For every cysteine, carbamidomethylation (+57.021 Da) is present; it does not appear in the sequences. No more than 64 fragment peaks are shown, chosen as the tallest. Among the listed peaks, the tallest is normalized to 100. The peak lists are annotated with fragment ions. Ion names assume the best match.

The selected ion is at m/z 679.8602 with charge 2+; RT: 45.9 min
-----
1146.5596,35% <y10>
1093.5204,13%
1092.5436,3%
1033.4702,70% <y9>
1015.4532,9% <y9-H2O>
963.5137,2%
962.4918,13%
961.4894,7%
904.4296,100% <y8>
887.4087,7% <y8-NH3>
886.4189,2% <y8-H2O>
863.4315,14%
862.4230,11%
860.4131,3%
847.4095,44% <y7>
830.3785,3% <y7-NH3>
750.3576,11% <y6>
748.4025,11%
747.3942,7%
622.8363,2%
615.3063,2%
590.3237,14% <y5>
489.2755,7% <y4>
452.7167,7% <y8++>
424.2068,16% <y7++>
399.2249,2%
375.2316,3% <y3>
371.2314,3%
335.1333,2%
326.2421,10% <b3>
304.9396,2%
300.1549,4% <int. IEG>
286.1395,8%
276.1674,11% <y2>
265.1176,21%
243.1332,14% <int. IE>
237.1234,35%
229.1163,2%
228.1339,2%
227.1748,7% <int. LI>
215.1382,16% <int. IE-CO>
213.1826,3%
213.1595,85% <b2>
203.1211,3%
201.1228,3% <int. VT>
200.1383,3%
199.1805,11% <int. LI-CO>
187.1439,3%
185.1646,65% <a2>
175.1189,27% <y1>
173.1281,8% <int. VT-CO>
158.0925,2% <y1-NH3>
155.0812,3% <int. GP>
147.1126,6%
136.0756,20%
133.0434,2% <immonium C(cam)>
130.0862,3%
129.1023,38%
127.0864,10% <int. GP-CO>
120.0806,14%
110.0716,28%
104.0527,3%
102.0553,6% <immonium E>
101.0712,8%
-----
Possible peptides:
#1 VLIEGPCTNVTR - very high, 99%
Modified residues: only the fixed ones
Theoretical neutral mass: 1357.7024 Da
Explained intensity: 67%
Bond coverage: 10 of 11
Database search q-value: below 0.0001
Measured neutral mass: 1357.706 Da

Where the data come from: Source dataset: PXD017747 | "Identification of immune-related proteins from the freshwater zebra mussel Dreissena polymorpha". The sample was sourced from Dreissena polymorpha. The digest was prepared with trypsin. Note that the instrument was Q Exactive HF.